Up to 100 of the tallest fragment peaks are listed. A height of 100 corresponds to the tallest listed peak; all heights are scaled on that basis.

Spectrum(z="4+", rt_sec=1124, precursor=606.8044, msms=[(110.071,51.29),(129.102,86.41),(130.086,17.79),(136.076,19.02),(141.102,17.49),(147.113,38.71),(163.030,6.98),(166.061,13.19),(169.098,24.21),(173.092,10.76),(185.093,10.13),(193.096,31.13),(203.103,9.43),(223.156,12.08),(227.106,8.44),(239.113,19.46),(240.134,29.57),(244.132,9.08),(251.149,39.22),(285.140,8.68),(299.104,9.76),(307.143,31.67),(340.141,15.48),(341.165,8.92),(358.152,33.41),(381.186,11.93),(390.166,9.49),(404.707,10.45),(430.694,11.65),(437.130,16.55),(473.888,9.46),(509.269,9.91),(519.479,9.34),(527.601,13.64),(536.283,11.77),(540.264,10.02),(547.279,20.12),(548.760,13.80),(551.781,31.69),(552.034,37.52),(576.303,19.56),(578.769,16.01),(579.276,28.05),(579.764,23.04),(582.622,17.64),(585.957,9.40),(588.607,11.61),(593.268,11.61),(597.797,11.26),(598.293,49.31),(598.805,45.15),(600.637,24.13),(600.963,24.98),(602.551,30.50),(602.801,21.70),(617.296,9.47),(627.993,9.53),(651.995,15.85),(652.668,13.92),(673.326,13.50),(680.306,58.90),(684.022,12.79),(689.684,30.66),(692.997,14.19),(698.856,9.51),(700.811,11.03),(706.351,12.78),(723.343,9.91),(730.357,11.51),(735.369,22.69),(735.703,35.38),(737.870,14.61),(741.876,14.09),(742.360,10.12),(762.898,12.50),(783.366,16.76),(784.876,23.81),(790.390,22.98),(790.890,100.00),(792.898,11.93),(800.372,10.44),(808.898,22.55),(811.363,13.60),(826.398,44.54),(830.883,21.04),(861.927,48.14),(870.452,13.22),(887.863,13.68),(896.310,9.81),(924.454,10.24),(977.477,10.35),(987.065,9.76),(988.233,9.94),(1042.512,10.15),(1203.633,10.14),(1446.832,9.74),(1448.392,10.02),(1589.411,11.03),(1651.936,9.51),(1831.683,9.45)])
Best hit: GYHLSQHQKIHTGEKPFEC(cam)K (0.90)
Mods: carbamidomethylation on C19; Formula: C107H162N32O31S; Monoisotopic mass: 2423.1804 Da; Share of listed intensity explained: 37%; Bond coverage: 8 of 19; Measured neutral mass: 2423.188 Da; Residues whose order the peaks leave open: G1-Y2, S5-K9, I10-E14, P16-E18
Identified fragments:
ion	m/z
imm(H)	110.071
y1-18	129.102
y1-17	130.086
imm(Y)	136.076
y1	147.113
a2	193.096
y2	307.143
b3-18	340.141
b3	358.152
y6(2+)	404.707
b9(2+)	540.264
y18(4+)	551.781
y18(4+)+i	552.034
precursor-17(4+)	602.551
precursor-17(4+)+i	602.801
y16(3+)	651.995
y11(2+)	673.326
y5	680.306
y17(3+)	689.684
y18(3+)	735.369
y18(3+)+i	735.703
y6-18	790.390
y13-17(2+)	792.898
b14-17(2+)	800.372
b14(2+)	808.898
y16(2+)	977.477

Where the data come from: Recorded for this sample: run type: standard. Spectra were acquired by HCD fragmentation. Material: synthetic peptides.